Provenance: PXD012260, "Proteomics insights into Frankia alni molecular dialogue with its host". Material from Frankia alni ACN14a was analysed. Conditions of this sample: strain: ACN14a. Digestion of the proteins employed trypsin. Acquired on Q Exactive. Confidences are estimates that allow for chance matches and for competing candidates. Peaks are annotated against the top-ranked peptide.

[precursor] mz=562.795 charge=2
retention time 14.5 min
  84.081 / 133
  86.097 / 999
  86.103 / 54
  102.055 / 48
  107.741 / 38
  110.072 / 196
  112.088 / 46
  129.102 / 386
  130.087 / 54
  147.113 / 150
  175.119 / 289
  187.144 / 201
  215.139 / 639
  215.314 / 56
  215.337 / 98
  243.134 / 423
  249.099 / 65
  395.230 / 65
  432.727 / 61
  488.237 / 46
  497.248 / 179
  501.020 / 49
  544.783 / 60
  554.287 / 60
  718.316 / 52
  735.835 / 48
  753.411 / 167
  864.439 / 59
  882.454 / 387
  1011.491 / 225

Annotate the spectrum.
ion	m/z
y1+ +K	147.113
y3+ +TF	395.230
y6+ +TEK	753.411
y7+ +E	882.454
y8+ +E	1011.491
b2+ +IE	243.134
y1-H2O+	129.102
y1-NH3+	130.087
y7-H2O+	864.439
y7-H2O++	432.727
y8-H2O++	497.248
a2+	215.139
prec-NH3++	554.287
internal ETEK	488.237
immonium K-NH3	84.081
immonium L/I	86.097
immonium E	102.055

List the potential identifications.
IEETEKTFK (secure)

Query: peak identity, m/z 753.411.
The signal at m/z 753.411 corresponds to y6+, namely the last 6 residues (TEKTFK), charge 1+.

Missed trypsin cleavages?
1 (after K6).